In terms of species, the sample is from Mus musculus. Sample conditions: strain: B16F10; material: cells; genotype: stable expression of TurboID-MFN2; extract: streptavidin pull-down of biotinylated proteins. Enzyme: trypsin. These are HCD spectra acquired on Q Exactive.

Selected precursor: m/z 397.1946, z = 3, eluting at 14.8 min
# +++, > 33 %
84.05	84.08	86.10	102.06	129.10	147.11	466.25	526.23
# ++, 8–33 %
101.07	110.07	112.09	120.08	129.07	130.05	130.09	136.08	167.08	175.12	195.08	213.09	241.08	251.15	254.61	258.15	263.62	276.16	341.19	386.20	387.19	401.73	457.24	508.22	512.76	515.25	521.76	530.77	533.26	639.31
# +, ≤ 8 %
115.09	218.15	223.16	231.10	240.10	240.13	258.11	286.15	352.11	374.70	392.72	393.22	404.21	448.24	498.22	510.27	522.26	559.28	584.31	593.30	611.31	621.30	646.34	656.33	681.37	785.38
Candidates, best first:
#1 EEERLEQEK	0.99
Chemical formula: C48H80N14O21
Calculated monoisotopic mass: 1188.5622 Da
Precursor mass error: -0.2 ppm
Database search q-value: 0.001
Neutral mass: 1188.562 Da
Residues the ladder does not order: none
Marked peaks: 84.05 -> imm. E-18 | 84.08 -> imm. K-17 | 86.10 -> imm. L/I | 101.07 -> imm. Q | 102.06 -> a1 | 112.09 -> imm. R-17 | 129.10 -> y1-18 | 130.09 -> y1-17 | 147.11 -> y1 | 231.10 -> a2 | 240.10 -> internal EQ-18 | 241.08 -> b2-18 | 258.11 -> internal EQ | 258.15 -> y2-18 | 263.62 -> b4-18^2+ | 276.16 -> y2 | 286.15 -> internal ER | 386.20 -> y3-18 | 387.19 -> y3-17 | 392.72 -> y6-18^2+ | 401.73 -> y6^2+ | 404.21 -> y3 | 457.24 -> y7-18^2+ | 466.25 -> y7^2+ | 515.25 -> y4-18 | 521.76 -> y8-18^2+ | 522.26 -> y8-17^2+ | 526.23 -> b4-18 | 530.77 -> y8^2+ | 533.26 -> y4 | 639.31 -> b5-18 | 646.34 -> y5